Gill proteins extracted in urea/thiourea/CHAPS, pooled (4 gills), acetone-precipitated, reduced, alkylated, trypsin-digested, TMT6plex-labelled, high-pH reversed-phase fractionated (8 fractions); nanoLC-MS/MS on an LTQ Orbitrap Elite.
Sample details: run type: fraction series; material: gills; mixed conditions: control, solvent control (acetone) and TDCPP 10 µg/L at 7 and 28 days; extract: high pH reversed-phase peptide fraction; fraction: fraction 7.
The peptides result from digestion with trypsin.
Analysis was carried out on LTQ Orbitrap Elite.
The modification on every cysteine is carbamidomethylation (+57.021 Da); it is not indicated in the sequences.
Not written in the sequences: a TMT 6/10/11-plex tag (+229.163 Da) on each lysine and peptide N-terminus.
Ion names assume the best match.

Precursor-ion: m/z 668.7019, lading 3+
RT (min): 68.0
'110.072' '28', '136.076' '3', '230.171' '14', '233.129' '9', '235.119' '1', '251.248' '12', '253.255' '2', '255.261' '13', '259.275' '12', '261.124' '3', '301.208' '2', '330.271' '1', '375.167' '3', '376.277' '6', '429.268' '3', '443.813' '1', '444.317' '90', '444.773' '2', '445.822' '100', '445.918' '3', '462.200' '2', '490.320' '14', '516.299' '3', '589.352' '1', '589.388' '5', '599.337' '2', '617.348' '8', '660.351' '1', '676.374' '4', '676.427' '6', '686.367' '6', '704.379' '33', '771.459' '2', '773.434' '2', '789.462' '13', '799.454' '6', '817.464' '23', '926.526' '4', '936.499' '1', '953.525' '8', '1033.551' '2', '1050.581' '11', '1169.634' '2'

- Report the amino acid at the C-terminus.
  Lysine (K)

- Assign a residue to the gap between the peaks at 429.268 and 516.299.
  The gap amounts to 87.031; the matching residue is serine (S) at residue mass 87.032.

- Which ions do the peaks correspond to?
  376.277 y1+ +K, 490.320 y2+ +N, 589.388 y3+ +V, 676.427 y4+ +S, 953.525 y6+ +YN, 1050.581 y7+ +P, 301.208 b1+ +A, 429.268 b2+ +Q, 516.299 b3+ +S, 617.348 b4+ +T, 704.379 b5+ +S, 817.464 b6+ +L, 773.434 y5-NH3+, 1169.634 y8-H2O+, 599.337 b4-H2O+, 686.367 b5-H2O+, 799.454 b6-H2O+, 589.352 a4+, 375.167 int. PYN, 462.200 int. PYNS, 110.072 H immonium, 136.076 Y immonium, 230.171 tag ion

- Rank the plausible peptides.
  AQSTSLHPYNSVNK
Assignment confidence: 99%